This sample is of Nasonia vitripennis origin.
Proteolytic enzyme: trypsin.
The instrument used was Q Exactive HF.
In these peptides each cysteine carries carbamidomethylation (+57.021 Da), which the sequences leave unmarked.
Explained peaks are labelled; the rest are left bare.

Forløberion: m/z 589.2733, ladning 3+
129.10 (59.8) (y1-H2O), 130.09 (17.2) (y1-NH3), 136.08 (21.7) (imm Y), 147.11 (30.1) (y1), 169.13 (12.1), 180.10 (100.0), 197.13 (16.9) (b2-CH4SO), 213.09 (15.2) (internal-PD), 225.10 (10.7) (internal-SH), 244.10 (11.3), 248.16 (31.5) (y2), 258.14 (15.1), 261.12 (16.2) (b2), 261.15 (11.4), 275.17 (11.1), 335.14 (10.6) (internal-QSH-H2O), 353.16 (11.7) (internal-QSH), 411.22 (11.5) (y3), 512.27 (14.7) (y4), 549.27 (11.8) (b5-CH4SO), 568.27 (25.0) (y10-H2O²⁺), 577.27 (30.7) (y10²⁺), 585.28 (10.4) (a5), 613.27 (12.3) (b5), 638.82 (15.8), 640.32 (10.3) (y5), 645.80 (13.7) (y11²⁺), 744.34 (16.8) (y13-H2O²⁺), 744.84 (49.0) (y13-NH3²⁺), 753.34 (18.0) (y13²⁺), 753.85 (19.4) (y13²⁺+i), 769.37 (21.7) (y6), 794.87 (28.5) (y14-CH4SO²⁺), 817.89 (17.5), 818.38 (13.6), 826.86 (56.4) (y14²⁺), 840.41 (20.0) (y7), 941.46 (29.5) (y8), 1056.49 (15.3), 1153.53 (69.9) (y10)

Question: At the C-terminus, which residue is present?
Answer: The residue is lysine (K).

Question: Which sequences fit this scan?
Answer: LM[+15.9949]QSHPDTAEQTYTK (firm, 99%)

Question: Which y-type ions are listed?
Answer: y1, y2, y3, y4, y5, y6, y7, y8, y10, y11, y13 and y14.